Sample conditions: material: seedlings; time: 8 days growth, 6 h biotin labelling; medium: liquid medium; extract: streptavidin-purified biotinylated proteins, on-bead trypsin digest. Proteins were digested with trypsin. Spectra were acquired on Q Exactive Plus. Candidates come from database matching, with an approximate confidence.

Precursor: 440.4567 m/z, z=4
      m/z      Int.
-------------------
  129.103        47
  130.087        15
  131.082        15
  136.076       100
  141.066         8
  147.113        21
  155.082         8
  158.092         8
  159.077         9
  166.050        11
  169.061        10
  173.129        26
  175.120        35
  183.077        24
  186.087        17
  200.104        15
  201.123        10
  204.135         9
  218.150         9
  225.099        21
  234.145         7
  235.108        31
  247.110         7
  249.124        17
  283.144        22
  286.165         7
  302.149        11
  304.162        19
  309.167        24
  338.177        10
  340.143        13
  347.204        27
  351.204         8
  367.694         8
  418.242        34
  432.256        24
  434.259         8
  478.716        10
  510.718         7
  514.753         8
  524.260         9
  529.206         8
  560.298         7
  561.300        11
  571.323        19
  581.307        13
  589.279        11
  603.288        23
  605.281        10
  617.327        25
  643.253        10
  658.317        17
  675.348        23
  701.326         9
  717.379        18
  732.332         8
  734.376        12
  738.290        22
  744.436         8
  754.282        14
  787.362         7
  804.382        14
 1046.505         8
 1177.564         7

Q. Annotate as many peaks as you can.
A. 175.120 y1, 432.256 y3, 183.077 b2-NH3, 675.348 y5, 304.162 y2, 658.317 y5-NH3, 200.104 b2, 804.382 y6, 589.279 y9 2+, 561.300 y4, 338.177 y5 2+, 701.326 y11 2+, 1046.505 y8, 514.753 y8-H2O 2+, 158.092 y1-NH3, 1177.564 y9, 787.362 y6-NH3

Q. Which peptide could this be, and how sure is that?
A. AQSASHMELENEKER (0.99)
Probable second peptide in the scan: MAHPDGEYATAR (3+, m/z 440.20): 340.143 b3, 347.204 y3, 418.242 y4, 581.307 y5, 738.290 b7